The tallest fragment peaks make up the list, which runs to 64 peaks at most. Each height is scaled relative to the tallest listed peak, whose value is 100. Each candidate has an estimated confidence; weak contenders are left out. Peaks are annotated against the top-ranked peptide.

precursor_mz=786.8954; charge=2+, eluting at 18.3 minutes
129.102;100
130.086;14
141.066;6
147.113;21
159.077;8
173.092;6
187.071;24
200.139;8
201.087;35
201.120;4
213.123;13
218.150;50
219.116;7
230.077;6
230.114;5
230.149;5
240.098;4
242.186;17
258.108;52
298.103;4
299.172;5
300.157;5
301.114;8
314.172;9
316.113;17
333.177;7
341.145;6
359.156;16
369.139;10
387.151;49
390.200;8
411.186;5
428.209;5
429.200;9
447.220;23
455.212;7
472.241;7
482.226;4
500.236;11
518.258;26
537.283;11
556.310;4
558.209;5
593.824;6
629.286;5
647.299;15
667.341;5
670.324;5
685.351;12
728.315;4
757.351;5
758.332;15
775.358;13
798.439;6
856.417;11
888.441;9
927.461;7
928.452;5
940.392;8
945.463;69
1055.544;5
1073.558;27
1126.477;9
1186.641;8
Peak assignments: y1 at 147.113 | y2 at 218.150 | y3 at 333.177 | y4 at 390.200 | y5 at 447.220 | y6 at 518.258 | y7 at 647.299 | y8 at 775.358 | y9 at 888.441 | y10 at 945.463 | y11 at 1073.558 | y11^2+ at 537.283 | y12 at 1186.641 | y12^2+ at 593.824 | b2 at 187.071 | b3 at 258.108 | b4 at 387.151 | b5 at 500.236 | b7 at 685.351 | b8 at 798.439 | b10 at 1055.544 | y1-H2O at 129.102 | y1-NH3 at 130.086 | y2-H2O at 200.139 | y7-H2O at 629.286 | y8-H2O at 757.351 | y8-NH3 at 758.332 | y10-H2O at 927.461 | b3-H2O at 240.098 | b4-H2O at 369.139 | b5-H2O at 482.226 | b7-H2O at 667.341 | a2 at 159.077 | a3 at 230.114 | a4 at 359.156 | a5 at 472.241 | internal-AE-CO at 173.092 | internal-AE at 201.087 | internal-GGD at 230.077 | internal-LK at 242.186 | internal-DAE-H2O at 298.103 | internal-GIQ at 299.172 | internal-AGGD at 301.114 | internal-AEL at 314.172 | internal-DAE at 316.113 | internal-DAEL at 429.200
Rank 1: ADAELKGIQEAGGDAK - almost certain, 99%
Modifications: none; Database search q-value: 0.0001; Neutral mass: 1571.776 Da; Termini: one end was not made by the enzyme

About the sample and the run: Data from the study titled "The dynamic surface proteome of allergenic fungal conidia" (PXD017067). The sample: organism: Alternaria alternata; material: resting conidia. The enzyme used for digestion was trypsin. Acquisition was done on Q Exactive.